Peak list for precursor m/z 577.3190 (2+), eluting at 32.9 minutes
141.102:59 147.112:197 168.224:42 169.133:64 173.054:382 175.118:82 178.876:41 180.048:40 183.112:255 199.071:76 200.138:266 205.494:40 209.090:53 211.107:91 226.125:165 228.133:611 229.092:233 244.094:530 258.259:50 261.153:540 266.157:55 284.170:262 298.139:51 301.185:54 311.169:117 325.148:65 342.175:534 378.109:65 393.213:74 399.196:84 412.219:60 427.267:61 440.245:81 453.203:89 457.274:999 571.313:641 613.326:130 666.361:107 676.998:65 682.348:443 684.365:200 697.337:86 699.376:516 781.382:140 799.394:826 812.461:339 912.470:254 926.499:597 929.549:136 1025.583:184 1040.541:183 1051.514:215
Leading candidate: LNNLQNPVNK - 99%
Modifications: none
Molecular formula: C49H84N16O16
Theoretical neutral mass: 1152.6251 Da
Error: -1.4 ppm
Bond coverage: 8 of 9
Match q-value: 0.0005
Protein: (thale cress) hypothetical protein (At2g35605, A0A178VYP2)
Protein positions: 64-73
Fragment matches: 147.112 is y1 +K; 261.153 is y2 +N; 457.274 is y4 +PV; 571.313 is y5 +N; 699.376 is y6 +Q; 812.461 is y7 +L; 926.499 is y8 +N; 1040.541 is y9 +N; 228.133 is b2 +LN; 342.175 is b3 +N; 440.245 is y4-NH3; 682.348 is y6-NH3; 211.107 is b2-NH3; 325.148 is b3-NH3; 200.138 is a2; 229.092 is int. NN; 311.169 is int. NPV
Probable co-eluting peptide: DGAIDATIDHK (2+), giving 173.054 is b2; 284.170 is y2; 399.196 is y3; 613.326 is y5; 684.365 is y6; 799.394 is y7; 912.470 is y8

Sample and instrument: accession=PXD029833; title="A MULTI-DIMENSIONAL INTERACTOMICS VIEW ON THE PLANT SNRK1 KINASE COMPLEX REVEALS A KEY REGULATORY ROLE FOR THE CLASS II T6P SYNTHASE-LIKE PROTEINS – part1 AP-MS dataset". Sample species: Arabidopsis thaliana. Peptides were generated by digestion with trypsin.